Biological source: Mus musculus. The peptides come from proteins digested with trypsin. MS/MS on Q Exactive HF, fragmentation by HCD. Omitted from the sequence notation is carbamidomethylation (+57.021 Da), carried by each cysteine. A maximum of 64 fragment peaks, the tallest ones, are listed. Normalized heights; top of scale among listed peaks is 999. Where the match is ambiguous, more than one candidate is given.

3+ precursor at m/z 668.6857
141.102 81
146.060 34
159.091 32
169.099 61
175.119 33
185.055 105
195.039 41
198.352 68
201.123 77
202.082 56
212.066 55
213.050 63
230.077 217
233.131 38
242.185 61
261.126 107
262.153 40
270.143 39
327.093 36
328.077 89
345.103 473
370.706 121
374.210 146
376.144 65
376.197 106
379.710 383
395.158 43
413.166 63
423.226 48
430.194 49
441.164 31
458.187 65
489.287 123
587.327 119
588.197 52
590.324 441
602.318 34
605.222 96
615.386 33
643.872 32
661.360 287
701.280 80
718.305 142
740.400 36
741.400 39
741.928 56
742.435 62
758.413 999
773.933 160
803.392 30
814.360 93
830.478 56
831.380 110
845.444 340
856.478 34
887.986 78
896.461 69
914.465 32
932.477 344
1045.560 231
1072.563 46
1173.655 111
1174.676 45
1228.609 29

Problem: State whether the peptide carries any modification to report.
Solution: Yes, oxidation on M5.

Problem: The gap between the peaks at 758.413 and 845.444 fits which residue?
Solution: Observed 87.031, residue mass 87.032, matched to serine (S).

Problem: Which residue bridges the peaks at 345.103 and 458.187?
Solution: The spacing of 113.084 matches leucine or isoleucine (L/I), whose residue mass is 113.084.

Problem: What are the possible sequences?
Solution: DNDIM[+15.9949]LIKLSSPATLNSR
Certainty: confident, 99%

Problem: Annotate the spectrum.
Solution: internal-PA-CO 141.102, internal-PA 169.099, y1 175.119, internal-LS 201.123, a2 202.082, b2-H2O 212.066, b2-NH3 213.050, b2 230.077, internal-IM[+15.9949]-CO 233.131, internal-IK 242.185, internal-IM[+15.9949] 261.126, y2 262.153, internal-PAT 270.143, b3-H2O 327.093, b3-NH3 328.077, b3 345.103, y7-H2O^2 370.706, internal-IM[+15.9949]L 374.210, y3 376.197, y7^2 379.710, y8^2 423.226, a4 430.194, b4-NH3 441.164, b4 458.187, y11^2 587.327, b5-NH3 588.197, y5 590.324, b5 605.222, y12^2 643.872, y6 661.360, b6-NH3 701.280, b6 718.305, y7-H2O 740.400, y14-CH4SO^2 741.928, y14-CH4SO^2 isotope 742.435, y7 758.413, y14^2 773.933, b7-NH3 814.360, y15^2 830.478, y8 845.444, y16^2 887.986, y9-H2O 914.465, y9 932.477, y10 1045.560, b9 1072.563, y11 1173.655